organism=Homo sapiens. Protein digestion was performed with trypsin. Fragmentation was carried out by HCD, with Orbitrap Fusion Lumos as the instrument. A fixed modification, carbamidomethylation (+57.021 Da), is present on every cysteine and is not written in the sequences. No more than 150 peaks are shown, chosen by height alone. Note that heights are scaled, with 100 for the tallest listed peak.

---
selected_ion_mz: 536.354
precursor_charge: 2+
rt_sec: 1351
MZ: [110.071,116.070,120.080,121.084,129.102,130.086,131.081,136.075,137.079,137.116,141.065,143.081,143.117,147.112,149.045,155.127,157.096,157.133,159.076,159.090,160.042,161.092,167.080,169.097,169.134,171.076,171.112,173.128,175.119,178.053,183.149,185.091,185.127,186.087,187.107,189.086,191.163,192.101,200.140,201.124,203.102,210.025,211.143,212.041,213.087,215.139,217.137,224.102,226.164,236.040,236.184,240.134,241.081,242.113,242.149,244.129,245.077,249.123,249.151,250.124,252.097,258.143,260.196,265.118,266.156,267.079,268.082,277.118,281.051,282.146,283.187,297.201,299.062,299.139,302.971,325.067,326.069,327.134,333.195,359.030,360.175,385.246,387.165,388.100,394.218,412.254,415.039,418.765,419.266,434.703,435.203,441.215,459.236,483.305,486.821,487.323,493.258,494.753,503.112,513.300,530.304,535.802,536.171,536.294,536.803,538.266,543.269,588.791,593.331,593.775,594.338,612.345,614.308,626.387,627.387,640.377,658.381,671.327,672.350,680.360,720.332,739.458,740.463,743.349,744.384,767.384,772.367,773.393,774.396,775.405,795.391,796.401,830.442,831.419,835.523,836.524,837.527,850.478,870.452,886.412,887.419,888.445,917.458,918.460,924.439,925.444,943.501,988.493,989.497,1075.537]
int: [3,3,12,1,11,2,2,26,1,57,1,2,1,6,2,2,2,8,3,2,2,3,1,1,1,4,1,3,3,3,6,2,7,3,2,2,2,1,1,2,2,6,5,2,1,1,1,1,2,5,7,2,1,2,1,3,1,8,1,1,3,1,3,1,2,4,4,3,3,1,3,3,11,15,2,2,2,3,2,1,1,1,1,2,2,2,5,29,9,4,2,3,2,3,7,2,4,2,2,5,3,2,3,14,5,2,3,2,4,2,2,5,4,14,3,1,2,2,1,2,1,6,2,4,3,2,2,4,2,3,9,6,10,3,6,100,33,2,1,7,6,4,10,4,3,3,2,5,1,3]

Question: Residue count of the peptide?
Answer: The peptide has 9 residues.

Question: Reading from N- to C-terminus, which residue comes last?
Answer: Residue: arginine (R).

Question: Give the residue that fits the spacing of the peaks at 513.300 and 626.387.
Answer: Observed difference: 113.087. Matching residue: leucine or isoleucine (L/I). Residue mass: 113.084.

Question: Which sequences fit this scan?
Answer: VK(+8.01)PLLQVTR(+10.01)
Probability: 0.99

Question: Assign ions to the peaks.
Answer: 185.127 = y1; 236.184 = b2; 385.246 = y3; 418.765 = y7(2+); 419.266 = y7(2+) 13C; 486.821 = y8(2+); 487.323 = y8(2+) 13C; 513.300 = y4; 626.387 = y5; 627.387 = y5 13C; 836.524 = y7; 837.527 = y7 13C

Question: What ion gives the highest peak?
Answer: Assignment for m/z 836.524: y7, i.e. the last 7 residues (PLLQVTR), charge 1+.

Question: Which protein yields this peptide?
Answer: Myosin-10 (MYH10, P35580), residues 841 to 849; it is shared, with other genes numbering 2.

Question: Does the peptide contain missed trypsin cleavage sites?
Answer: It has none.